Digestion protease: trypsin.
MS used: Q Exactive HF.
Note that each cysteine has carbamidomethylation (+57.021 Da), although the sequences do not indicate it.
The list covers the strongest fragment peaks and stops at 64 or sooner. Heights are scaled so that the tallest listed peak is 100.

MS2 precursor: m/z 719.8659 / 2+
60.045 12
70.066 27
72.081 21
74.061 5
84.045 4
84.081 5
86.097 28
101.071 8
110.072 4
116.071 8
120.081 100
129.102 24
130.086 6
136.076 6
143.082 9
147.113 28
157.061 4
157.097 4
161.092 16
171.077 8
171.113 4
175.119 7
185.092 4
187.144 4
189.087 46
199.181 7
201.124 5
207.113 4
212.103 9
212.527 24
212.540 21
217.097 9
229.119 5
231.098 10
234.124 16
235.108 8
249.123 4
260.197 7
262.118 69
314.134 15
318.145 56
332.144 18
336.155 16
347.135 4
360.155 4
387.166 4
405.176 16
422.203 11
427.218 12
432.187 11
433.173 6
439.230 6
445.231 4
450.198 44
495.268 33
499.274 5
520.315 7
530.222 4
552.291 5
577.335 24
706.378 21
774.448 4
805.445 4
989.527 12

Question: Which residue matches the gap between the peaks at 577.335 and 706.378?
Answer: gap=129.043; residue=glutamate (E); residue mass=129.043

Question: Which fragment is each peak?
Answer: 147.113 [y1 +K], 260.197 [y2 +L], 520.315 [y4 +PY], 577.335 [y5 +G], 706.378 [y6 +E], 805.445 [y7 +V], 989.527 [y9 +PS], 495.268 [y9^2], 552.291 [y10^2 +N], 189.087 [b2 +ST], 336.155 [b3 +F], 450.198 [b4 +N], 129.102 [y1-H2O], 130.086 [y1-NH3], 171.077 [b2-H2O], 318.145 [b3-H2O], 432.187 [b4-H2O], 433.173 [b4-NH3], 530.222 [b5-NH3], 60.045 [a1], 161.092 [a2], 422.203 [a4], 157.097 [PS-CO internal], 185.092 [PS internal], 201.124 [VE-CO internal], 212.103 [NP internal], 229.119 [VE internal], 234.124 [FN-CO internal], 249.123 [TF internal], 262.118 [FN internal], 70.066 [Imm-P], 72.081 [Imm-V], 74.061 [Imm-T], 84.045 [Imm-E-H2O], 84.081 [Imm-K-NH3], 86.097 [Imm-L/I], 120.081 [Imm-F], 136.076 [Imm-Y]

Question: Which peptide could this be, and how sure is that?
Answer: STFNPSVEGPYLK
Probability correct: 99%

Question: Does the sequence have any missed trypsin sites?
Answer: Missed sites: 0.